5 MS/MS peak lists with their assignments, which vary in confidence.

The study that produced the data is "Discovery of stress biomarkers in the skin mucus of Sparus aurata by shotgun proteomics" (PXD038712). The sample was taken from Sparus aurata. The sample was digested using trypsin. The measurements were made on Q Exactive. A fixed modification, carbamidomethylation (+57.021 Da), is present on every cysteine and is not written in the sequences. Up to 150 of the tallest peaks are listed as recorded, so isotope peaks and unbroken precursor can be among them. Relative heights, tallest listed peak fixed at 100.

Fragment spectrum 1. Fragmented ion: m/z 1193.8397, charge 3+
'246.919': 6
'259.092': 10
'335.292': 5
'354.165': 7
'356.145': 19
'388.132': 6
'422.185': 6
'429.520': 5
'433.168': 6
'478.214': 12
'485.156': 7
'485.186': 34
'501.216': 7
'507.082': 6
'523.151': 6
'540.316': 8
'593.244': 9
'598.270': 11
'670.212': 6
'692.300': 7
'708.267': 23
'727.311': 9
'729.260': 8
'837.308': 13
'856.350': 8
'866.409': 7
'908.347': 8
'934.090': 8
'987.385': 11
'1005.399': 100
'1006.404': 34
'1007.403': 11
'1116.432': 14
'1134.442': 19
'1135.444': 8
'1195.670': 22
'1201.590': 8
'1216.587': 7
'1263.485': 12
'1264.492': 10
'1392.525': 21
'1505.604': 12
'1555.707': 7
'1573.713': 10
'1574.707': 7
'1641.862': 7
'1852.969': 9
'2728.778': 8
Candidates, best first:
#1 LSM(+15.99)NVGLDEQIEDEPEEELEEEPAEDDSEDK as its M+1 isotope (prob. 85%)
Monoisotopic mass: 3577.4785 Da
Annotated peaks: 478.214 is y4, 593.244 is y5 +D, 708.267 is y6 +D, 837.308 is y7 +E, 908.347 is y8 +A, 1005.399 is y9 +P, 1134.442 is y10 +E, 1263.485 is y11 +E, 1392.525 is y12 +E, 1505.604 is y13 +L, 1216.587 is b11, 987.385 is y9-H2O, 1116.432 is y10-H2O, 259.092 is internal EE, 356.145 is internal EPE, 388.132 is internal EEE, 485.186 is internal EPEE, 501.216 is internal EEEL, 598.270 is internal PEEEL, 727.311 is internal PEEELE, 1006.404 is y9 isotope, 1007.403 is y9 2nd isotope, 1135.444 is y10 isotope, 1264.492 is y11 isotope

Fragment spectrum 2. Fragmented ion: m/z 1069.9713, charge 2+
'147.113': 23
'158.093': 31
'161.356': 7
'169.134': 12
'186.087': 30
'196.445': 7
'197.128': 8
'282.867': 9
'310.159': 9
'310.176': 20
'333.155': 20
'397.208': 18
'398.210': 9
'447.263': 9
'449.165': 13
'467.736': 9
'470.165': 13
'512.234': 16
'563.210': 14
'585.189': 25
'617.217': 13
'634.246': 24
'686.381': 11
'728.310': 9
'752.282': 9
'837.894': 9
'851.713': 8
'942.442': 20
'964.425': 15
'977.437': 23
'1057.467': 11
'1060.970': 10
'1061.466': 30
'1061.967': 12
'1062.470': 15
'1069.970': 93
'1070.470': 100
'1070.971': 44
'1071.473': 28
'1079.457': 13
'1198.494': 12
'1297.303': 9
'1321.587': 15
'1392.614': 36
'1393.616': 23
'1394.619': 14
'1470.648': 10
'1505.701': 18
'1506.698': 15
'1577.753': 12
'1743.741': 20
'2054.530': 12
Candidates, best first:
#1 NAFDDAIAELDTLSEDSYK with a sodium ion in place of a proton (+21.982 Da); the site is not settled (prob. 90%)
From protein: Tyrosine 3-monooxygenase/tryptophan 5-monooxygenase activation protein, beta polypeptide like (LOC115567184, A0A671V5M6)
Position in protein: 198-216
Annotated peaks: 147.113 is y1 +K, 310.176 is y2 +Y, 397.208 is y3 +S, 512.234 is y4 +D, 728.310 is y6 +SE, 942.442 is y8 +TL, 1079.457 is y9 +D(+21.98), 1321.587 is y11 +EL, 1392.614 is y12 +A, 1505.701 is y13 +I, 977.437 is y17^2, 186.087 is b2 +NA, 333.155 is b3 +F, 563.210 is b5 +DD, 634.246 is b6 +A, 617.217 is b6-NH3, 158.093 is a2, 1060.970 is p-H2O^2, 1061.466 is p-NH3^2, 1069.970 is p^2, 449.165 is internal AFDD, 398.210 is y3 isotope, 1061.967 is p-NH3^2 isotope, 1062.470 is p-NH3^2 2nd isotope, 1070.470 is p^2 isotope, 1070.971 is p^2 2nd isotope, 1071.473 is p^2 3rd isotope, 1393.616 is y12 isotope, 1394.619 is y12 2nd isotope, 1506.698 is y13 isotope

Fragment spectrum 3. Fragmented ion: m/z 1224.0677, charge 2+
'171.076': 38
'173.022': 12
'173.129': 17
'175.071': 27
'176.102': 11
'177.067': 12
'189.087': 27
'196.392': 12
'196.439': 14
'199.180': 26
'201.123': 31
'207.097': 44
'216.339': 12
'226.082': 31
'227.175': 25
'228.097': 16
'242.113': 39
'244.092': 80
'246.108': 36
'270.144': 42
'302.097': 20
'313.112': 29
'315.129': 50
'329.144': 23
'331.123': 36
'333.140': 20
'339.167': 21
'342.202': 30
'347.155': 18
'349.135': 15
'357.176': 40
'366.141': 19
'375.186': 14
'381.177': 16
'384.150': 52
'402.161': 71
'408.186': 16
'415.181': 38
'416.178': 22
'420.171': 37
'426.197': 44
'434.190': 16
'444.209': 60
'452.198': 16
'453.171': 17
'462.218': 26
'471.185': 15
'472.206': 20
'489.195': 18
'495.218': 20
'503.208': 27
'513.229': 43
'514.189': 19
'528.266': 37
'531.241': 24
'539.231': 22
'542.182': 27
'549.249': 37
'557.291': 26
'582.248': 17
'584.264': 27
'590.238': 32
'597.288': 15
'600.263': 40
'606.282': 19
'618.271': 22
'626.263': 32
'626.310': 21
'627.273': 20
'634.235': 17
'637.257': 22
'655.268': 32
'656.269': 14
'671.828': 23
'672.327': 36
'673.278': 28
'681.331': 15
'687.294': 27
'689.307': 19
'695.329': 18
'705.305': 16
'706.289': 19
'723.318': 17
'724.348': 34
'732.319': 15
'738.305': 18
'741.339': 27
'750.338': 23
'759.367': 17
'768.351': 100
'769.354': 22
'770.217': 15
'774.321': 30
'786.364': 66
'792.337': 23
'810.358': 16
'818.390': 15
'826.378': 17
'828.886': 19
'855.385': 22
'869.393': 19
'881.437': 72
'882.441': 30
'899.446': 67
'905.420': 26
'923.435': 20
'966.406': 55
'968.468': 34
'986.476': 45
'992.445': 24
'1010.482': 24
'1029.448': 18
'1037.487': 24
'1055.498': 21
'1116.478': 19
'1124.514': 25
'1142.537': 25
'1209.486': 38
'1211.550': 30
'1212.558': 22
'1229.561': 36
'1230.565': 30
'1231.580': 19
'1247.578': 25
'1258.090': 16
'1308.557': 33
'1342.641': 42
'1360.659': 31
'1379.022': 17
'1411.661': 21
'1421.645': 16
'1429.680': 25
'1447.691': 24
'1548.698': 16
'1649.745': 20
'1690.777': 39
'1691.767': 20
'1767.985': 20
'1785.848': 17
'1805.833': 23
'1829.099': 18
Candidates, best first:
#1 LLDGEGGGSISSSSLSSSSLSSSSAST (prob. 99%)
Monoisotopic mass: 2446.1195 Da
From protein: Keratin, type I cytoskeletal 13-like (LOC115575999, A0A671WEC4)
Position in protein: 402-428
Annotated peaks: 207.097 is y2 +ST, 452.198 is y5 +SSA, 539.231 is y6 +S, 626.263 is y7 +S, 826.378 is y9 +SL, 1548.698 is y17, 1805.833 is y20 +GSI, 227.175 is b2 +LL, 342.202 is b3 +D, 528.266 is b5 +GE, 786.364 is b9, 899.446 is b10 +I, 986.476 is b11 +S, 1247.578 is b14 +SSS, 1360.659 is b15 +L, 1447.691 is b16 +S, 189.087 is y2-H2O, 347.155 is y4-H2O, 434.190 is y5-H2O, 768.351 is b9-H2O, 881.437 is b10-H2O, 968.468 is b11-H2O, 1055.498 is b12-H2O, 1142.537 is b13-H2O, 1229.561 is b14-H2O, 1342.641 is b15-H2O, 1429.680 is b16-H2O, 1690.777 is b19-H2O, 199.180 is a2, 226.082 is internal GEG-H2O, 228.097 is internal SSA-H2O, 244.092 is internal GEG, 246.108 is internal SSA, 302.097 is internal DGE, 333.140 is internal SSSA, 349.135 is internal SSSS, 375.186 is internal SISS, 415.181 is internal LDGE, 769.354 is b9-H2O isotope, 882.441 is b10-H2O isotope, 1230.565 is b14-H2O isotope, 1691.767 is b19-H2O isotope

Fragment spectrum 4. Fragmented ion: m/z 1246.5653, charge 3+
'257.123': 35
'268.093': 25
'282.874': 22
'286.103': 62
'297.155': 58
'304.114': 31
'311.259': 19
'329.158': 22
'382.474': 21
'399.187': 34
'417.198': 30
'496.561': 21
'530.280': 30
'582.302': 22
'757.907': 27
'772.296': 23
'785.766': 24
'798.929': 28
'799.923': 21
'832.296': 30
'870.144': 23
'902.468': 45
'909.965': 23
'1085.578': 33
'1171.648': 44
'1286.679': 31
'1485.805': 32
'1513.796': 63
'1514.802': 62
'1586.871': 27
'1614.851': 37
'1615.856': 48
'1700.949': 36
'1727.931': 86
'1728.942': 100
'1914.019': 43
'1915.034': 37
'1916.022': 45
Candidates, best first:
#1 DSTLIMQLLRDNLTLWTSDSCQADGEDSEQQPA (prob. 90%)
Monoisotopic mass: 3736.6832 Da
From protein: 14-3-3 domain-containing protein (ywhaz, A0A671TNW1)
Position in protein: 214-246
Annotated peaks: 304.114 is b3 +DST, 417.198 is b4 +L, 530.280 is b5 +I, 902.468 is b8 +MQL, 1171.648 is b10 +LR, 1286.679 is b11 +D, 1513.796 is b13 +NL, 1614.851 is b14 +T, 1727.931 is b15 +L, 1914.019 is b16 +W, 297.155 is y3-H2O, 286.103 is b3-H2O, 399.187 is b4-H2O, 798.929 is b14-H2O^2, 1485.805 is a13, 257.123 is internal QQ, 1514.802 is b13 isotope, 1615.856 is b14 isotope, 1728.942 is b15 isotope, 1915.034 is b16 isotope, 1916.022 is b16 2nd isotope

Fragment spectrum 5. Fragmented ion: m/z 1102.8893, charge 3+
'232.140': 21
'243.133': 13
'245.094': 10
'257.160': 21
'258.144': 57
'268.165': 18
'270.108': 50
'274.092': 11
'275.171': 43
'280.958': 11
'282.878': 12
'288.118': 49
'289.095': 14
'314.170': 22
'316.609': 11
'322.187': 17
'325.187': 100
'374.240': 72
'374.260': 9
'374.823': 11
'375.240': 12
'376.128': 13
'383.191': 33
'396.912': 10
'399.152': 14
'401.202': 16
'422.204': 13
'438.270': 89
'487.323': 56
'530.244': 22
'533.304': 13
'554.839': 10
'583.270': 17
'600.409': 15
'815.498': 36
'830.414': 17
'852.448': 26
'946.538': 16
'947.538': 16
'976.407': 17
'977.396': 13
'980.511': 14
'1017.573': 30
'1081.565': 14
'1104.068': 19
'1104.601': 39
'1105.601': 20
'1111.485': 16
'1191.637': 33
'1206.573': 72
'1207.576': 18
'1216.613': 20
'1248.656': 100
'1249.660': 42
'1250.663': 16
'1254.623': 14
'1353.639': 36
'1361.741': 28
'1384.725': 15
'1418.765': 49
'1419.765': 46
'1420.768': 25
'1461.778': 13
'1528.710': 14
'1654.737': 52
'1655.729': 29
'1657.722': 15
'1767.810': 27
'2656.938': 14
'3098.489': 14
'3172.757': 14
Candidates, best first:
#1 DATLEASCGALQN(+0.98)LTANRGLGSSAMSQILVQK as its M+1 isotope (prob. 40%)
#2 DATLEASCGALQNLTAN(+0.98)RGLGSSAMSQILVQK as its M+1 isotope (prob. 30%)
#3 DATLEASCGALQNLTANRGLGSSAMSQILVQK as its M+2 isotope (prob. 10%)
#4 DATLEASCGALQ(+0.98)NLTANRGLGSSAMSQILVQK as its M+1 isotope (prob. 10%)
The extra dalton could be deamidation or an isotope peak.
From protein: Plakophilin 1 (PKP1, A0A671YI06)
Position in protein: 543-574
Annotated peaks (first sequence): 275.171 is y2 +QK, 374.240 is y3 +V, 487.323 is y4 +L, 600.409 is y5 +I, 815.498 is y7 +SQ, 946.538 is y8 +M, 1017.573 is y9 +A, 1104.601 is y10 +S, 1191.637 is y11 +S, 1248.656 is y12 +G, 1361.741 is y13 +L, 1418.765 is y14 +G, 288.118 is b3 +DAT, 401.202 is b4 +L, 530.244 is b5 +E, 976.407 is b10, 257.160 is y2-H2O, 258.144 is y2-NH3, 270.108 is b3-H2O, 383.191 is b4-H2O, 583.270 is b6-H2O, 243.133 is internal LE, 289.095 is internal CGA, 314.170 is internal LEA, 376.128 is internal ASCG, 375.240 is y3 isotope, 947.538 is y8 isotope, 1105.601 is y10 isotope, 1249.660 is y12 isotope, 1250.663 is y12 2nd isotope, 1419.765 is y14 isotope, 1420.768 is y14 2nd isotope